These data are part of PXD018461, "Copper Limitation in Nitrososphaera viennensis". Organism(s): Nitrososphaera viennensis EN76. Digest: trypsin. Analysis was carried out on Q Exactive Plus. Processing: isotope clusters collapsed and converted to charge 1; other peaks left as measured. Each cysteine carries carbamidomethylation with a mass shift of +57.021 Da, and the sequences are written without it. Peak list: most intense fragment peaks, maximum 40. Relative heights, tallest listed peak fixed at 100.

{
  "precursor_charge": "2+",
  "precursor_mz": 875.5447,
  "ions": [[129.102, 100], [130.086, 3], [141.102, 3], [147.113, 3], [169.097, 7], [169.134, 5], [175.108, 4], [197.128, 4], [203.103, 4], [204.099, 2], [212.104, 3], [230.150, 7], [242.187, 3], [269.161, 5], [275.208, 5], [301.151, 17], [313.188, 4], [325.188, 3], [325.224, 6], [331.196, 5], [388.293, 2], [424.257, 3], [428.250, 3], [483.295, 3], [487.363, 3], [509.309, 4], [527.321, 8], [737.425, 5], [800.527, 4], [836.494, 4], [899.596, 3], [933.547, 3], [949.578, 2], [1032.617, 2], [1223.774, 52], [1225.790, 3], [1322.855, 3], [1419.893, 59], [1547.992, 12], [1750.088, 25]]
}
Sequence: TTKPVPNIVALEVLKK
Posterior probability: 0.99
Also possible: -
Modifications: none; Molecular formula: C81H144N20O22; Precursor mass error: -0.9 ppm; Explained intensity: 87%; Source protein: Ferritin, Dps family protein (dps3, A0A060HM71); Observed mass: 1749.075 Da
Interpreted peaks: 129.10: y1-H2O, 130.09: y1-NH3, 147.11: y1, 169.13: internal PV-CO, 175.11: a2, 197.13: internal PV, 203.10: b2, 212.10: internal PN, 230.15: internal TK, 242.19: internal LK, 275.21: y2, 313.19: b3-H2O, 325.19: internal PNI, 325.22: internal KPV, 331.20: b3, 388.29: y3, 424.26: internal VPNI, 428.25: b4, 487.36: y4, 509.31: b5-H2O, 527.32: b5, 800.53: y7, 899.60: y8, 933.55: b9-NH3, 1223.77: y11, 1322.86: y12, 1419.89: y13, 1547.99: y14, 1750.09: precursor